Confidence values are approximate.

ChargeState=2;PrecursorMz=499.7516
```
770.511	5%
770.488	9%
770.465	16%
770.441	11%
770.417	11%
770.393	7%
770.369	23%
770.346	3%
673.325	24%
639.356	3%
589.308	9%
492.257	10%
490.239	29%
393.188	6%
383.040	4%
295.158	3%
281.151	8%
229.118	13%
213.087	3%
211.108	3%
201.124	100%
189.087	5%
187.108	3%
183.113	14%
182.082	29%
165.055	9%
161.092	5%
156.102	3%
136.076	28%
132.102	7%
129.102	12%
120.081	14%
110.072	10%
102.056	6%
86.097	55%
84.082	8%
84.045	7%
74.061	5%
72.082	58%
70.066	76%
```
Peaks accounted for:
y1	182.082
y2	281.151
y6	673.325
y7	770.393
b2	229.118
b2-H2O	211.108
a2	201.124
internal PASH	393.188
internal PPASH	490.239
internal PASHV	492.257
internal PPASHV	589.308
Imm-P	70.066
Imm-V	72.082
Imm-L/I	86.097
Imm-H	110.072
Imm-Y	136.076
Call: DIPPASHVY
Estimated confidence: probable, 95%
Molecular formula: C46H67N11O14
Precursor mass error: +1.8 ppm
Share of listed intensity explained: 71%
Backbone bonds with an ion: 4 of 8
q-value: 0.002
Protein: ATP-dependent DNA helicase Q5 (RECQL5, O94762)
Position in protein: 640-648
Organism: Homo sapiens
Order taken from the database: D1-I2, P4-H7

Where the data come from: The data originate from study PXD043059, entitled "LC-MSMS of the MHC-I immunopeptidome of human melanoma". The specimen is from Homo sapiens. Sample details: extract: MHC class I immunoprecipitated peptides. The peptides were not produced by a protease digestion step. MS/MS acquired on orbitrap.